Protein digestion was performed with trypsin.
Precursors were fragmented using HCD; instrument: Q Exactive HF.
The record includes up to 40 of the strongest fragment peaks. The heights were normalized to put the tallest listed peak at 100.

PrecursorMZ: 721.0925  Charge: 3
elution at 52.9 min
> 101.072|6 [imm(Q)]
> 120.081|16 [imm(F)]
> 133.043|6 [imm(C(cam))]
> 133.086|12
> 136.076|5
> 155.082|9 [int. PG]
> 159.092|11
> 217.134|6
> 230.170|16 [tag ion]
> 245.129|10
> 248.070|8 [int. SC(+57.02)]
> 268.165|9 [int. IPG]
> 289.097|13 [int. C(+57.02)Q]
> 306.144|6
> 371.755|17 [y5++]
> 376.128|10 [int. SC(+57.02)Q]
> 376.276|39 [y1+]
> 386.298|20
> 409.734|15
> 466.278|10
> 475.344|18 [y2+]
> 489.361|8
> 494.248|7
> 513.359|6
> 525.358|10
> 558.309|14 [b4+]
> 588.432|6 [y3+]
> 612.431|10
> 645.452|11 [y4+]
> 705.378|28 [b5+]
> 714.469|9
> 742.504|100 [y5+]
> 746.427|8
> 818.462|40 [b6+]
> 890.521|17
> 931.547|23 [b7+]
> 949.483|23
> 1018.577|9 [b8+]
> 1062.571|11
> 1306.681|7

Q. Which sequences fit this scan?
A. (+229.16)-DAAAFLLSC(+57.02)QIPGLVK(+229.16)
Reliability: very likely, 90%
Close rivals: nothing close

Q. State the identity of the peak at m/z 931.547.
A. m/z 931.547 is identified as b7+, representing the first 7 residues (DAAAFLL), charge 1+.

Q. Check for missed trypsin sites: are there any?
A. Missed sites: 0.

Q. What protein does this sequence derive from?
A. Clustered mitochondria protein homolog (Cluh, A0A0U1RRV5), residues 785 to 800 (shared; other genes: 1).